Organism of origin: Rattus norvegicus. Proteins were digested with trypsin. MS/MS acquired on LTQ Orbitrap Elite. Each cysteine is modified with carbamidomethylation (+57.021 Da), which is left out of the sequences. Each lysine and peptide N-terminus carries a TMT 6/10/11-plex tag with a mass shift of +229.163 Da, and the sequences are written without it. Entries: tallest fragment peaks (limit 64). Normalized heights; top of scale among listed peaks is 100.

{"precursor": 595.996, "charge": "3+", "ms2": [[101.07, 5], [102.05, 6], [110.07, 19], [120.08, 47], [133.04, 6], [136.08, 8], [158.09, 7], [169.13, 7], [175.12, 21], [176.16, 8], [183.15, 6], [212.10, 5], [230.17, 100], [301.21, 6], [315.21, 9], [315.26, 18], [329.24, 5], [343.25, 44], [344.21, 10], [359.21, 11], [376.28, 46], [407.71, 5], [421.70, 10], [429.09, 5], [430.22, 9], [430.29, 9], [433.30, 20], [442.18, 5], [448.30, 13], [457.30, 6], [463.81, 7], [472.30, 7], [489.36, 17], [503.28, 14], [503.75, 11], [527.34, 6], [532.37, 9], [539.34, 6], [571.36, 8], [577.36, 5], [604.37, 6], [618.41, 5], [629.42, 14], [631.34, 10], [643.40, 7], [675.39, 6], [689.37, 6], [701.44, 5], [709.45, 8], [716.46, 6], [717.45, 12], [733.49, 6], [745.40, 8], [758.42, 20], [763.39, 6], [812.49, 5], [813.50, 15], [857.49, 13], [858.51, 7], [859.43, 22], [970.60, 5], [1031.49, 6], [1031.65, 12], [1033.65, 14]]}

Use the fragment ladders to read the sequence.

The neutral mass of the precursor (m/z 595.996, 3+) is 1784.966 Da.

Take water plus a proton (19.018) as the start and read the y series from the C-terminus:
y1 376.28: +357.26 = K(+229.16)
y2 539.34: +163.06 = Y
y4 709.45: +170.11 = possibly A + V, or G + L/I
Step from the final y ion to the whole peptide (MH+): 1076.52 = a gap of unknown composition

For the b series, read from the N-terminus and start from a proton (1.007):
b1 343.25: +342.24 = L/I with the terminal +229.16
b2 503.28: +160.03 = C(+57.02)
b3 631.34: +128.06 = Q
b4 745.40: +114.06 = N
b5 859.43: +114.03 = N

Joining the ladders at b 859.43 and y 709.45: 218.10 = possibly A + F

From these steps alone: LCQNN[218.10][170.11]YK. L is written for L/I.

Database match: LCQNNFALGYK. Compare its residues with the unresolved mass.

FA accounts for the 218.10 gap (calc. 218.106).
LG accounts for the 170.11 gap (calc. 170.106).
The whole peptide comes to 1784.965 Da, against 1784.966 measured.

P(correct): 99%
Peak identities:
m/z 376.28: y1
m/z 539.34: y2
m/z 709.45: y4
m/z 343.25: b1
m/z 503.28: b2
m/z 631.34: b3
m/z 745.40: b4
m/z 859.43: b5
m/z 315.26: a1
m/z 101.07: Q immonium
m/z 120.08: F immonium
m/z 133.04: C(cam) immonium
m/z 136.08: Y immonium
m/z 230.17: whole tag